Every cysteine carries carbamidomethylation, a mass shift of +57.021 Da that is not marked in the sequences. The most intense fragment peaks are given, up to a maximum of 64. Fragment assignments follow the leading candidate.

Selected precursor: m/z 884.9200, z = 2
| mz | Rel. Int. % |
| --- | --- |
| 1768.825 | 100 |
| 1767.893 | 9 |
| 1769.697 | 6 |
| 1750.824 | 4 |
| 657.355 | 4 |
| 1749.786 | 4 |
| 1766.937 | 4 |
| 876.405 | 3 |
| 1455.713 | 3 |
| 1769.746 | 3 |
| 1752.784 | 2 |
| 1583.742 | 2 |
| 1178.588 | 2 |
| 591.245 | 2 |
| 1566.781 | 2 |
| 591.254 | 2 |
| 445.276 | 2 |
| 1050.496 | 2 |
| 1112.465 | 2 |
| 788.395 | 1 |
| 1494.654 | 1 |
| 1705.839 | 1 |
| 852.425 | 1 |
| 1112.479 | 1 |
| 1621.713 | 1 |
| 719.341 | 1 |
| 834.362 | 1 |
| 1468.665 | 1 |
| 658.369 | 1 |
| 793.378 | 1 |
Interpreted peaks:
- 445.276: y4
- 591.245: b5
- 657.355: y6
- 719.341: b6
- 788.395: y7
- 834.362: b7
- 876.405: parent-NH3^2+
- 1050.496: y9
- 1112.479: b9
- 1178.588: y10
- 1455.713: y12
- 1494.654: b13
- 1768.825: parent
Peptide candidates:
#1 SPENYKDFMPDGLQK (strong)
Modified residues: none | Monoisotopic mass: 1767.8138 Da | Explained intensity: 73% | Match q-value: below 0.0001 | Species: Chryseobacterium nematophagum | Neutral mass: 1767.825 Da | Residues whose order the peaks leave open: S1-E3, N4-Y5, P10-D11, G12-L13, Q14-K15

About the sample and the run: Origin (species): Chryseobacterium nematophagum. Sample conditions: material: culture supernatant (secreted proteins); time: overnight culture; extract: TCA precipitation. Protease: trypsin. Instrument for these spectra: timsTOF HT.